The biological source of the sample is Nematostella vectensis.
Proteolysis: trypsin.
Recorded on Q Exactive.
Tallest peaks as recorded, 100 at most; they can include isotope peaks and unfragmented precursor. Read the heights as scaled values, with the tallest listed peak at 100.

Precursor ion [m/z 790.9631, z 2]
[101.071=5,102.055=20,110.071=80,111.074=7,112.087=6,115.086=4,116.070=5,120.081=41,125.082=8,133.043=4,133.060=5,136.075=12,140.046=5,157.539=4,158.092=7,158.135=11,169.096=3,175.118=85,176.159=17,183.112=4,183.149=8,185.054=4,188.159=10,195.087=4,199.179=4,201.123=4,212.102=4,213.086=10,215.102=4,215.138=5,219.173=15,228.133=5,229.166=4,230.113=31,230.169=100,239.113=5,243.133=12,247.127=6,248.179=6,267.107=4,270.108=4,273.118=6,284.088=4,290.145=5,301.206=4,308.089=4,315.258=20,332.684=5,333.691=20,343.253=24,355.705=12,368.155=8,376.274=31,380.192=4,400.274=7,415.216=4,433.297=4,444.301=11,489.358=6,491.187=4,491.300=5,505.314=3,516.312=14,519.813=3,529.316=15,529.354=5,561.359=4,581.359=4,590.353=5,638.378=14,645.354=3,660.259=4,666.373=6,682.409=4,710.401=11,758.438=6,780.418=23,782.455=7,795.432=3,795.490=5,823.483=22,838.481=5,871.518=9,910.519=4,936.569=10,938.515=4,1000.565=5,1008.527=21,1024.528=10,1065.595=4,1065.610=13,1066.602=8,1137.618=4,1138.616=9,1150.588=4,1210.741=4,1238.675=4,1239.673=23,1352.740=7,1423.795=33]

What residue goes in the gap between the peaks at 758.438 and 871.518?
A residue mass of 113.084, that of leucine or isoleucine (L/I), matches the observed gap of 113.080.

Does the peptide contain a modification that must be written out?
Yes. Modification entry: a TMT 6/10/11-plex tag on the N-terminus.

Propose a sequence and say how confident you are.
(tmt)-LTHEIIELIDR, high, 99%

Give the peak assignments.
175.118: y(1); 290.145: y(2); 516.312: y(4); 645.354: y(5); 758.438: y(6); 871.518: y(7); 1000.565: y(8); 1137.618: y(9); 1238.675: y(10); 343.253: b(1); 444.301: b(2); 581.359: b(3); 710.401: b(4); 823.483: b(5); 936.569: b(6); 1065.610: b(7); 158.092: y(1)-17; 273.118: y(2)-17; 315.258: a(1); 682.409: a(4); 795.490: a(5); 782.455: prec-17^2; 368.155: internal THE; 380.192: internal HEI; 102.055: imm E; 110.071: imm H; 112.087: imm R-17; 230.169: whole tag; 111.074: imm H 13C

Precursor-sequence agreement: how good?
The calculated m/z equals 790.9641; accordingly, the error equals -1.3 ppm.

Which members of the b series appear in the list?
b1, b2, b3, b4, b5, b6 and b7.

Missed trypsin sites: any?
None present.